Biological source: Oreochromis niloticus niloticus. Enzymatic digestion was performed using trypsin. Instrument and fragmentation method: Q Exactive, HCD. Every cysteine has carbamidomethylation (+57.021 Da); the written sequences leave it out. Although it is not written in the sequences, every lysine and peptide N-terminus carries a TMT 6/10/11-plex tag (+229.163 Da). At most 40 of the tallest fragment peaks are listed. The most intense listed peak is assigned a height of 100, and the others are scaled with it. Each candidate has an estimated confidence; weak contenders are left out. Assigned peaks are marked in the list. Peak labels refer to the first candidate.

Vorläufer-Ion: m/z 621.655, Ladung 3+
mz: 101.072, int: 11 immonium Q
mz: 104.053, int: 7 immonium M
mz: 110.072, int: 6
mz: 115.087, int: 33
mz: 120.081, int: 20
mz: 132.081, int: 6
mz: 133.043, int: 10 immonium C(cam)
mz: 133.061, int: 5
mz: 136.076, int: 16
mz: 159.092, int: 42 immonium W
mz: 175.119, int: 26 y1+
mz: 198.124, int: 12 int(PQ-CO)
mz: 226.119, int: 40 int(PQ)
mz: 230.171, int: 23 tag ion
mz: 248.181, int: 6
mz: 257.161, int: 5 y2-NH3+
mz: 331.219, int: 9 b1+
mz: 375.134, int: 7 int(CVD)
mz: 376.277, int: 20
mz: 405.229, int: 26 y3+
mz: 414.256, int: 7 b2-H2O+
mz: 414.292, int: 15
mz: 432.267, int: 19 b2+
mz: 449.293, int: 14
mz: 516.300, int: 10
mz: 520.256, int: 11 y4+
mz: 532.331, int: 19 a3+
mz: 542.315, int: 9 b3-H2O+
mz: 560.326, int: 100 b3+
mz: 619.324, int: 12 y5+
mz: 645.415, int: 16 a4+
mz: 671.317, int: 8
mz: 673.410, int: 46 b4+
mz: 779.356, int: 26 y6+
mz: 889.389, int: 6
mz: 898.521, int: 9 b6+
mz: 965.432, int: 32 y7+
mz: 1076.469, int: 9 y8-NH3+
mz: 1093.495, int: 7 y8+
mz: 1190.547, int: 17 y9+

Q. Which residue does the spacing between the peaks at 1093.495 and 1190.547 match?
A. The residue mass of proline (P) is 97.053, which matches the gap of 97.052.

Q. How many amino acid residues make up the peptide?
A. 13 residues in total.

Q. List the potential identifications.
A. TTQIPQWCVDMVR
Match confidence: 99%
Alternative assignments: n/a

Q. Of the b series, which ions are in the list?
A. b1, b2, b3, b4 and b6.

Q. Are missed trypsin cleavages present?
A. No missed cleavages.